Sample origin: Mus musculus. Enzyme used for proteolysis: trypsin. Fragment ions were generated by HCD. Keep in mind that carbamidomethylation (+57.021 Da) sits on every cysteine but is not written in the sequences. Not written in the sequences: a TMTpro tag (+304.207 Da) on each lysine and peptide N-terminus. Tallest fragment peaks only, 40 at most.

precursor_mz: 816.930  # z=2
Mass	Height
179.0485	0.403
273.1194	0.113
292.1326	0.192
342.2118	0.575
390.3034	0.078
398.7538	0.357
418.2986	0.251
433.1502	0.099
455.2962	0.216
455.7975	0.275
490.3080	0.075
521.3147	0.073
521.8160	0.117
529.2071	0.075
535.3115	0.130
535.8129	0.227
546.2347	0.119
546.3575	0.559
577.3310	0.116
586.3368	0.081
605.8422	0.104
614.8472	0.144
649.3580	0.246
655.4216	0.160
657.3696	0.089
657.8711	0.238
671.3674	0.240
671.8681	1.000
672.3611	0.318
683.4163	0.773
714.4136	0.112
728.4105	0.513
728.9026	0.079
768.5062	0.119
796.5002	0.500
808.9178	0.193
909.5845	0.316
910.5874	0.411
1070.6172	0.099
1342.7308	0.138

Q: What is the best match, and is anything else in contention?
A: IQHILCTGNLC
Confidence: 0.99
Other possibilities: none in contention

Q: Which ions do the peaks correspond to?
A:
ion	m/z
y1	179.05
y2	292.13
b1	418.30
b2	546.36
b3	683.42
b4	796.50
b5	909.58
b5(2+)	455.30
b6(2+)	535.31
b9(2+)	671.37
y5-H2O	546.23
a1	390.30
a3	655.42
a4	768.51
internal TGN	273.12
internal CTGN	433.15

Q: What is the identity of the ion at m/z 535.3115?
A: At m/z 535.3115: b6(2+), corresponding to the first 6 residues (IQHILC), charge 2+.

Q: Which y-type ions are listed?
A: y1 and y2.